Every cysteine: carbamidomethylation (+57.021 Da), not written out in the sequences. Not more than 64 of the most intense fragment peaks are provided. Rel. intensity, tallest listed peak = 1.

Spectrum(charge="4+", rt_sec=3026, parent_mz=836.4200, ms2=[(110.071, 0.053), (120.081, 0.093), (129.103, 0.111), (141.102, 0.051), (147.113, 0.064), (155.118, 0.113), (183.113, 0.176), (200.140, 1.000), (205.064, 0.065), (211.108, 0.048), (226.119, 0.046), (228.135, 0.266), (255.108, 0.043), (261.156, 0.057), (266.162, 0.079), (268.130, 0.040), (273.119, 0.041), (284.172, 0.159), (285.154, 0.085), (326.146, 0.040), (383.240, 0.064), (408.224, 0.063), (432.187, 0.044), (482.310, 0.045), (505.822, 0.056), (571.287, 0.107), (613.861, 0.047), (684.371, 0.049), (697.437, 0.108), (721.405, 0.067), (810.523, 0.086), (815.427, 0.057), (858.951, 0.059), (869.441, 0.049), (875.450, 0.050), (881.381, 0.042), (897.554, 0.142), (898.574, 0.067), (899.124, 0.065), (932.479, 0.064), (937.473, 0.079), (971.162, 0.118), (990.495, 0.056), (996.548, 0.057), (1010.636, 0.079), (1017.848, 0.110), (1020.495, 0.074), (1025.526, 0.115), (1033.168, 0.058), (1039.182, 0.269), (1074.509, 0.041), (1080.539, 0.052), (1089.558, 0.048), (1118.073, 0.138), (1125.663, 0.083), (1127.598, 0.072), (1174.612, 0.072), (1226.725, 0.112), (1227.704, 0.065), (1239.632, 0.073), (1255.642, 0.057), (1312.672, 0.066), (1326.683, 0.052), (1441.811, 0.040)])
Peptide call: NLGM(+15.99)TDAFELGKADFSGMSQTDLSLSKVVHK
Reliability: secure
Formula: C144H232N38O49S2 | Precursor error: +7.1 ppm | Intensity explained: 73% | Protein's organism: Homo sapiens | Residues the ladder does not order: N1-L2, F8-E9, A13-D14, G17-M18, S19-Q20, S26-K27
Peak assignments:
110.071	immonium H
120.081	immonium F
129.103	y1-H2O
147.113	y1
200.140	a2
205.064	int GM(+15.99)
211.108	b2-NH3
228.135	b2
266.162	y2-H2O
268.130	b3-NH3
284.172	y2
285.154	b3
383.240	y3
432.187	b4
482.310	y4
505.822	y9^2
613.861	y11^2
697.437	y6
721.405	y13^2
810.523	y7
815.427	y15^2
858.951	y16^2
875.450	y24^3
897.554	y8
899.124	y25^3
932.479	y17^2
937.473	y26^3
971.162	y27^3
1010.636	y9
1020.495	b29^3
1025.526	y19^2
1039.182	y29^3
1089.558	y20^2
1118.073	y21^2
1125.663	y10
1174.612	y22^2
1226.725	y11
1312.672	y24^2
1441.811	y13

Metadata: Biological source: Homo sapiens. Proteolysis: trypsin. Fragmentation | HCD.